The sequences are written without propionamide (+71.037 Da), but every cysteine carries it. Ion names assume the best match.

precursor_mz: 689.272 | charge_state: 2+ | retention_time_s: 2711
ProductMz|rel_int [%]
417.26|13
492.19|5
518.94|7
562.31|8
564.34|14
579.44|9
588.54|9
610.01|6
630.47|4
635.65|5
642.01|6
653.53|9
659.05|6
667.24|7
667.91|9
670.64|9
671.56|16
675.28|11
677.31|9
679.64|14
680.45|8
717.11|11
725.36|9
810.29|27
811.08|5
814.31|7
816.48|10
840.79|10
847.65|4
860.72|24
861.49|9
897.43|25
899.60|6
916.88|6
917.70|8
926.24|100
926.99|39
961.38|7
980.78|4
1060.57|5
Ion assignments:
417.26,y3
564.34,y4
579.44,y9-H2O^2
588.54,y9^2
810.29,y6
814.31,b7
897.43,y7
961.38,b8
1060.57,y8
Call: SDDYSDMFNQR (prob. 0.99)
Chemical formula: C56H80N16O23S
Calculated monoisotopic mass: 1376.5303 Da
Intensity explained: 23%
Bond coverage: 6 of 10
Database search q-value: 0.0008
Precursor neutral mass: 1376.529 Da
Residues whose order the peaks leave open: S1-D2, D6-M7, N9-R11

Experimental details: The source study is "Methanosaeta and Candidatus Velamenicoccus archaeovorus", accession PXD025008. Recorded for this sample: run type: fraction series; organism: Methanosaeta and Candidatus Velamenicoccus archaeovorus (enrichment culture); material: cells; medium: methanogenic medium with limonene as carbon source; extract: 10 000 S pellet (10kS cells); fraction: gel slice 10. Digest: trypsin. Acquired on LTQ Orbitrap Velos with CID. Low-resolution MS/MS; allow 0.5 m/z on fragment masses.